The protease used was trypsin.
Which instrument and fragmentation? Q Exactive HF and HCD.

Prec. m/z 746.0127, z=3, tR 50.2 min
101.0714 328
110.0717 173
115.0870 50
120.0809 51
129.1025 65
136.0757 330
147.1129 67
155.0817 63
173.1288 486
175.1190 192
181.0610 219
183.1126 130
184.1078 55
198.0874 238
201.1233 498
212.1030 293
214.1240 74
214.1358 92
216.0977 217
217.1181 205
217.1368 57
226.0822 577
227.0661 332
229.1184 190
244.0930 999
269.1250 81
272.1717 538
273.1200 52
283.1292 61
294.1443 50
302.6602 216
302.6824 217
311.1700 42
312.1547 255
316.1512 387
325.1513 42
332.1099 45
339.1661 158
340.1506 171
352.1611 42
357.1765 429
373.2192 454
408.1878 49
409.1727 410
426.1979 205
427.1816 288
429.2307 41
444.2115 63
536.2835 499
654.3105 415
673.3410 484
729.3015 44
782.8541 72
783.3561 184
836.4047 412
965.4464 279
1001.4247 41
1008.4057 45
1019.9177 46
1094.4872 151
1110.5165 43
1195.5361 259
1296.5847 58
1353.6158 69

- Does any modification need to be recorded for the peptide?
  None.

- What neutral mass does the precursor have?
  Applying (m/z − 1.00728) × 3 yields 2235.016 Da.

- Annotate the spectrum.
  * 175.1190 = y1 +R
* 272.1717 = y2 +P
* 373.2192 = y3 +T
* 536.2835 = y4 +Y
* 673.3410 = y5 +H
* 836.4047 = y6 +Y
* 965.4464 = y7 +E
* 1094.4872 = y8 +E
* 1195.5361 = y9 +T
* 1296.5847 = y10 +T
* 1353.6158 = y11 +G
* 782.8541 = y13^2+ +PN
* 244.0930 = b2 +QD
* 357.1765 = b3 +I
* 444.2115 = b4 +S
* 226.0822 = b2-18
* 227.0661 = b2-17
* 339.1661 = b3-18
* 340.1506 = b3-17
* 426.1979 = b4-18
* 427.1816 = b4-17
* 654.3105 = b6-18
* 101.0714 = a1
* 216.0977 = a2
* 173.1288 = internal-IS-28
* 183.1126 = internal-IS-18
* 184.1078 = internal-PN-28
* 201.1233 = internal-IS
* 212.1030 = internal-PN
* 229.1184 = internal-DI
* 269.1250 = internal-PNG
* 273.1200 = internal-NGT
* 316.1512 = internal-DIS
* 429.2307 = internal-DISL
* 110.0717 = imm H
* 136.0757 = imm Y

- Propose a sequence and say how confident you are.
  QDISLDPNGTTEEYHYTPR
Confidence: very high
Other possibilities: none found

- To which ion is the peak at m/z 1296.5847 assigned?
  The peak at m/z 1296.5847 is the ion y10, which here means the last 10 residues (TTEEYHYTPR), charge 1+.